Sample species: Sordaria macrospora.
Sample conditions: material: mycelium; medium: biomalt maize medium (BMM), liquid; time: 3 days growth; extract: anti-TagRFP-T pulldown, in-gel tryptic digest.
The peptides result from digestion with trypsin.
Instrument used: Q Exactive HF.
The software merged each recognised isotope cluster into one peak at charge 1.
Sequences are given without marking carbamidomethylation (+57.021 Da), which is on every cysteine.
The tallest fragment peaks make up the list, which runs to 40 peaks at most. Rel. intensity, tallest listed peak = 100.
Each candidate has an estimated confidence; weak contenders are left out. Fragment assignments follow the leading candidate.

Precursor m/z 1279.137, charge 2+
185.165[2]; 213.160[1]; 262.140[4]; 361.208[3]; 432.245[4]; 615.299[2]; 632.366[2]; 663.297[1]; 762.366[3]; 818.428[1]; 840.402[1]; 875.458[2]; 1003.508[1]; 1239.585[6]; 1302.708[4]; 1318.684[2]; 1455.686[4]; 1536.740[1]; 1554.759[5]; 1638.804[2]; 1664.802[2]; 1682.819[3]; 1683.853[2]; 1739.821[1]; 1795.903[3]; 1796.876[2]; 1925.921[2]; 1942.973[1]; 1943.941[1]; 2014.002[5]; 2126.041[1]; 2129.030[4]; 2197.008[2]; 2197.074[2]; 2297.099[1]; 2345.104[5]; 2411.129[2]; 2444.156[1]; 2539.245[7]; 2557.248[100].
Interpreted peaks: 262.140 (y2 +DK), 361.208 (y3 +V), 432.245 (y4 +A), 632.366 (y6 +SL), 818.428 (y8 +GE), 1318.684 (y13), 1455.686 (y14 +D[Cation:Na]), 1554.759 (y15 +V), 1682.819 (y16 +Q), 1795.903 (y17 +L), 1942.973 (y18 +F), 2014.002 (y19 +A), 2129.030 (y20 +D), 2345.104 (y22 +TD), 2444.156 (y23 +V), 213.160 (b2 +IV), 615.299 (b6), 762.366 (b7 +F), 875.458 (b8 +L), 1003.508 (b9 +Q), 1239.585 (b11 +VD[Cation:Na]), 1638.804 (b15), 1739.821 (b16 +T), 1796.876 (b17 +G), 1925.921 (b18 +E), 2126.041 (b20 +SL), 2197.074 (b21 +A), 2411.129 (b23 +VD), 1536.740 (y15-H2O), 1664.802 (y16-H2O), 185.165 (a2), 2557.248 (precursor)
Putative peptide: IVTDDAFLQVDQSALTGESLAVDK and a sodium ion in place of a proton (+21.982 Da), position not fixed by the fragments
Estimated probability: 0.90
Species: Sordaria macrospora